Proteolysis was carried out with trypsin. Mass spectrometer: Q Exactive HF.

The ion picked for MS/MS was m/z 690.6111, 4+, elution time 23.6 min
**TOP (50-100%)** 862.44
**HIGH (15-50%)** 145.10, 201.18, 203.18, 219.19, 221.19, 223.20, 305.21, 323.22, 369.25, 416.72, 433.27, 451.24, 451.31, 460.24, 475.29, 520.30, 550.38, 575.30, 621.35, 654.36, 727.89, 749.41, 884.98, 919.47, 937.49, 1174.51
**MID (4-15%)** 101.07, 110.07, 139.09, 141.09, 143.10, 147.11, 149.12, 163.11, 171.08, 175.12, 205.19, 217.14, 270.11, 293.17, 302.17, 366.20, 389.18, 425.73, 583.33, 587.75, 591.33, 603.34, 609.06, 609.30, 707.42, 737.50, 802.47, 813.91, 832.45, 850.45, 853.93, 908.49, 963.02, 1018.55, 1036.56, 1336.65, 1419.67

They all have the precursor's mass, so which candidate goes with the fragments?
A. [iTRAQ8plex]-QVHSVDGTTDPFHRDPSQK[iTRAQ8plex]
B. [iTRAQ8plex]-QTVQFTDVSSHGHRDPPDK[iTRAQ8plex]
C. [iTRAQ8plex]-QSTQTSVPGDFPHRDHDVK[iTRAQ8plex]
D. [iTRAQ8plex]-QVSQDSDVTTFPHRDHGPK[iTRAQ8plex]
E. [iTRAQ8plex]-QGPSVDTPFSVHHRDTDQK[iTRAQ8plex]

C.

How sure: near certain
Peak annotations: 101.07 -> imm(Q), 110.07 -> imm(H), 270.11 -> internal PGD, 433.27 -> b1, 451.31 -> y1, 520.30 -> b2, 550.38 -> y2, 575.30 -> y12^3+, 603.34 -> b3-18, 621.35 -> b3, 654.36 -> y8^2+, 727.89 -> y9^2+, 749.41 -> b4, 802.47 -> y4, 813.91 -> y11^2+, 832.45 -> b5-18, 850.45 -> b5, 853.93 -> y12-17^2+, 862.44 -> y12^2+, 919.47 -> b6-18, 937.49 -> b6, 1018.55 -> b7-18, 1036.56 -> b7